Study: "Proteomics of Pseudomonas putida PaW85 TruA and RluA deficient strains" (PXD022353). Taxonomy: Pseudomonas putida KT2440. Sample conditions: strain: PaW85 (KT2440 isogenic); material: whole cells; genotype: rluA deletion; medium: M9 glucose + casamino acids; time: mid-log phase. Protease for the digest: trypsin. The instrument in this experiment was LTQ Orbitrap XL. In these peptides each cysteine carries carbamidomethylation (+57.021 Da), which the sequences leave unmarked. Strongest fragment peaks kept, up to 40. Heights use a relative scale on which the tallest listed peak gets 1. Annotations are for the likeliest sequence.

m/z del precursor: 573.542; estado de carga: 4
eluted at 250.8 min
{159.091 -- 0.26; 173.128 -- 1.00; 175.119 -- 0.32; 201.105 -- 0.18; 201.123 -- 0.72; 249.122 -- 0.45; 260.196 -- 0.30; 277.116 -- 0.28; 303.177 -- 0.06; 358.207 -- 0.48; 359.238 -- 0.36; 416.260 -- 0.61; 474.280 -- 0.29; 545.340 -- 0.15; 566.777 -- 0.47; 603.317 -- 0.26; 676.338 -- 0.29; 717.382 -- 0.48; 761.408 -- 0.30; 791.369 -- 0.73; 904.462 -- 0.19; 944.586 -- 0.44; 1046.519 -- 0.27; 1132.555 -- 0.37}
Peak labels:
m/z 173.128: int(SL-CO)
m/z 175.119: y1
m/z 201.123: int(SL)
m/z 303.177: y2
m/z 416.260: y3
m/z 474.280: b4
m/z 566.777: y9²⁺
m/z 603.317: b5
m/z 676.338: y5
m/z 791.369: y6
m/z 904.462: y7
m/z 1046.519: b10
m/z 1132.555: y9
Ranking:
  RFGLEGGESLIPMLDEMIQR 0.99
Modified residues: none
Elemental formula: C99H163N27O31S2
Monoisotopic mass: 2290.1450 Da
Source protein: 2-oxoglutarate dehydrogenase E1 component (sucA, Q88FA9)
Position in protein: 232-251
Neutral mass: 2290.139 Da
Stretches of unproven order: R1-L4, G6-L10, P12-M13, E16-M17